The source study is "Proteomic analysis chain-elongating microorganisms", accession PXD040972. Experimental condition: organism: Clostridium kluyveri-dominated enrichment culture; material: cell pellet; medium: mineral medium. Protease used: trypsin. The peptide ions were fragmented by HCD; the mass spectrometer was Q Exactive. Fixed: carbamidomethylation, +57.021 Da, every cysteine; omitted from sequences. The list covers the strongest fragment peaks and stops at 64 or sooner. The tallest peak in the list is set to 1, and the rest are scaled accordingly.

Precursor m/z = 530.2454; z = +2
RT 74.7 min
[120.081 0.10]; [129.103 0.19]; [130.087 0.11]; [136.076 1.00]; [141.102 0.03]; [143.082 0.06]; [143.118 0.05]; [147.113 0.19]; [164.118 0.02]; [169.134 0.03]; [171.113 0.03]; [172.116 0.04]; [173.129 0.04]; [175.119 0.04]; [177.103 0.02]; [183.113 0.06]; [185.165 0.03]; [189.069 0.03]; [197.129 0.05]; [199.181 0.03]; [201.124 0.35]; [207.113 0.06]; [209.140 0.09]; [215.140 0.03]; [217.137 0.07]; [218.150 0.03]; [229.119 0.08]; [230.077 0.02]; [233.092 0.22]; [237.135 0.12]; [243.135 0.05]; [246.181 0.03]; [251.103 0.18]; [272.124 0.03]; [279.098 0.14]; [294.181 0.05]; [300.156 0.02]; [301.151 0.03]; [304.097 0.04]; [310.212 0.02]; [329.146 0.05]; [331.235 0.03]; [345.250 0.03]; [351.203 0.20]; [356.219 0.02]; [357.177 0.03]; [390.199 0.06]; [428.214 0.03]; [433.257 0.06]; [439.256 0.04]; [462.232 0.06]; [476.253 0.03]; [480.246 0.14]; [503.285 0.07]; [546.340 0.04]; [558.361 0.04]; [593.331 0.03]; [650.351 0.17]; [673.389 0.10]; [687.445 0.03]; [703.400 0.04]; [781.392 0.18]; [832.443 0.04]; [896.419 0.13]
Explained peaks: 147.113 -> y1, 294.181 -> y2, 351.203 -> y3, 480.246 -> y4, 593.331 -> y5, 650.351 -> y6, 781.392 -> y7, 896.419 -> y8, 279.098 -> b2, 129.103 -> y1-H2O, 130.087 -> y1-NH3, 462.232 -> y4-H2O, 251.103 -> a2, 143.118 -> GI-CO internal, 171.113 -> GI internal, 189.069 -> MG internal, 215.140 -> IE-CO internal, 243.135 -> IE internal, 300.156 -> GIE internal, 304.097 -> DMG internal, 357.177 -> GIEG internal, 120.081 -> Imm-F, 136.076 -> Imm-Y
Proposed peptides:
1) YDMGIEGFK (near certain, 99%)
Modified residues: none; Calculated mass: 1058.4743 Da; Precursor mass error: +1.9 ppm; Explained intensity: 58%; Neutral mass: 1058.476 Da; Order taken from the database: none